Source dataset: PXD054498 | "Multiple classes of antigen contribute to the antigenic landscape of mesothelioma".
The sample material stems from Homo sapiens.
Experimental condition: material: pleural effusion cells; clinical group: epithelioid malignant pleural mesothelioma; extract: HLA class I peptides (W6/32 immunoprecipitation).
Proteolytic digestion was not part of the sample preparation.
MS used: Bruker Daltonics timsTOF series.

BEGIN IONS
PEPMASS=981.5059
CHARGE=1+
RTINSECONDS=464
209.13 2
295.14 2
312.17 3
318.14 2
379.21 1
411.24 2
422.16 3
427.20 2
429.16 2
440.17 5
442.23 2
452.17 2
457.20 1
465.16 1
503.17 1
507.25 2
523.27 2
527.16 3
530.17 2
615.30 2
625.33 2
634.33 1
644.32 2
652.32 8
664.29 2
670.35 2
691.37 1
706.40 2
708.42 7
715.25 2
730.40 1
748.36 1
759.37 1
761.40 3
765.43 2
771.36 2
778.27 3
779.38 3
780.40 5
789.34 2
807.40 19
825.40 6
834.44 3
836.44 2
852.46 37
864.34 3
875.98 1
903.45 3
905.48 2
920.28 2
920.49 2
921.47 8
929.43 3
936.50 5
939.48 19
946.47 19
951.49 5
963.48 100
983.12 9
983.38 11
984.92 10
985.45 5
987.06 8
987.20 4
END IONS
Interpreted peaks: y2 +HR (312.17), y3 +V (411.24), y6 +PSI (708.42), y7 +G (765.43), y8 +S (852.46), b7 (670.35), b8 +H (807.40), y6-NH3 (691.37), y8-H2O (834.44), b5-H2O (440.17), b7-H2O (652.32), parent-H2O (963.48)
Matches: {"ESGPSIVHR": "almost certain"}
Error: -5.4 ppm
Cleavages seen: 6 of 8
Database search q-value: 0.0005
Precursor neutral mass: 980.499 Da